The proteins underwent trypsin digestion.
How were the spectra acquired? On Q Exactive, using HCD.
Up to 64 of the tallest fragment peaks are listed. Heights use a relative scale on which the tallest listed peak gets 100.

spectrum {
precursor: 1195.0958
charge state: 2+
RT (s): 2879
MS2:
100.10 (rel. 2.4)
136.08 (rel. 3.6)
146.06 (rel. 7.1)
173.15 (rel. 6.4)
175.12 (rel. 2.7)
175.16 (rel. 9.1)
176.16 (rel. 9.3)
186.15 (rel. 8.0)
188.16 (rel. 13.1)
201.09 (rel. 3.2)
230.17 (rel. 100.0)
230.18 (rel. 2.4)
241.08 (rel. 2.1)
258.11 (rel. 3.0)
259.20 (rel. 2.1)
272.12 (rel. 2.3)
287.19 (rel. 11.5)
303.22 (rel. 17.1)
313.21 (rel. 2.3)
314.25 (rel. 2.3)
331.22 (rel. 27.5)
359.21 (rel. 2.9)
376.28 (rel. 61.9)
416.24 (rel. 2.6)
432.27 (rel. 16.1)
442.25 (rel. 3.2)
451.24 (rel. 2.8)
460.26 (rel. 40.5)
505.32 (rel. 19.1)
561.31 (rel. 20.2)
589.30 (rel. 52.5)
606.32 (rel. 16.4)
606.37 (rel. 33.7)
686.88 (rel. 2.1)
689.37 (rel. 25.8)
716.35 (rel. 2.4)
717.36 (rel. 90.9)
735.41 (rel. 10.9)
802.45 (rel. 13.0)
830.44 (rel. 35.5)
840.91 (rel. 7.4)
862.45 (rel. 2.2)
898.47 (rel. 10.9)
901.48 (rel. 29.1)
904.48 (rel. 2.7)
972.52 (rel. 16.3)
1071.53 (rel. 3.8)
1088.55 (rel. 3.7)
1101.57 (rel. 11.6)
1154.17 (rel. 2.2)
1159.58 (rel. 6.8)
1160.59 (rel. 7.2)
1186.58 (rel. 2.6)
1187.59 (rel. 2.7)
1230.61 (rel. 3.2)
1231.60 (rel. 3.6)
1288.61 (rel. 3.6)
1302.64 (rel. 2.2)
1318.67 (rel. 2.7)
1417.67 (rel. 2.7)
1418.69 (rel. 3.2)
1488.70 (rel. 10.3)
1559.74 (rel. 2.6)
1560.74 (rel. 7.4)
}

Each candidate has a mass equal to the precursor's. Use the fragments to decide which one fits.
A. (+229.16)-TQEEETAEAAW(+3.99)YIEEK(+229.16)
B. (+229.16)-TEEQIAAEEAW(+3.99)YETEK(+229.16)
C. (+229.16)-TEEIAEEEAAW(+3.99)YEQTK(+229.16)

B

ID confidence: fairly confident
Peaks accounted for: 136.08: Imm-Y, 201.09: int AE, 230.17: cleaved tag, 258.11: int EQ, 272.12: int AAE, 303.22: a1+, 331.22: b1+, 376.28: y1+, 432.27: a2+, 442.25: b2-H2O+, 460.26: b2+, 505.32: y2+, 561.31: a3+, 589.30: b3+, 606.37: y3+, 689.37: a4+, 717.36: b4+, 735.41: y4+, 802.45: a5+, 830.44: b5+, 898.47: y5+, 901.48: b6+, 972.52: b7+, 1071.53: y6-NH3+, 1088.55: y6+, 1101.57: b8+, 1159.58: y7+, 1160.59: y7+ 13C, 1186.58: prec-NH3++, 1230.61: b9+, 1231.60: b9+ 13C, 1417.67: y9+, 1488.70: y10+, 1559.74: y11+